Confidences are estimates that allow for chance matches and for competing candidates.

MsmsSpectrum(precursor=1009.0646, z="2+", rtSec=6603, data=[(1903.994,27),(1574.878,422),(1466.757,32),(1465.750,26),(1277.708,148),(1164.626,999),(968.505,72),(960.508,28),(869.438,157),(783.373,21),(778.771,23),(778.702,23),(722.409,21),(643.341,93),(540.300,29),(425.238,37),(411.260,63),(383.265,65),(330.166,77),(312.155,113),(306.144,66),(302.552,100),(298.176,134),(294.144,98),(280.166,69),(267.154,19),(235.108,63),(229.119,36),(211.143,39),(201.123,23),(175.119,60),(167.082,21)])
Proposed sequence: EVTLPSLIPVVPEPELER (0.99)
Modifications: none
Elemental formula: C92H153N21O29
Theoretical neutral mass: 2016.1143 Da
Bond coverage: 10 of 17
Source protein: Uncharacterized protein slr1101 family (KK1_007894, A0A151U7B7)
Species: Cajanus cajan
Precursor neutral mass: 2016.115 Da
Explained peaks: 175.119 [y1], 643.341 [y5], 869.438 [y7], 968.505 [y8], 1164.626 [y10], 1277.708 [y11], 1574.878 [y14], 229.119 [b2], 330.166 [b3], 540.300 [b5], 312.155 [b3-H2O], 425.238 [b4-H2O], 722.409 [b7-H2O], 201.123 [a2], 211.143 [int LP], 280.166 [int LPS-H2O], 298.176 [int LPS], 411.260 [int VTLP]

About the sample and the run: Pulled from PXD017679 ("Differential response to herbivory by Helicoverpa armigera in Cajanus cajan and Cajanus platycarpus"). The sample comes from Cajanus cajan. Leaf proteomes of pod borer susceptible Cajanus cajan and resistant wild relative Cajanus platycarpus are compared after Helicoverpa armigera herbivory. The design likely includes control and herbivore-fed leaves at time points such as 96 h. Proteins were cut into peptides with trypsin. Source instrument: Q Exactive HF.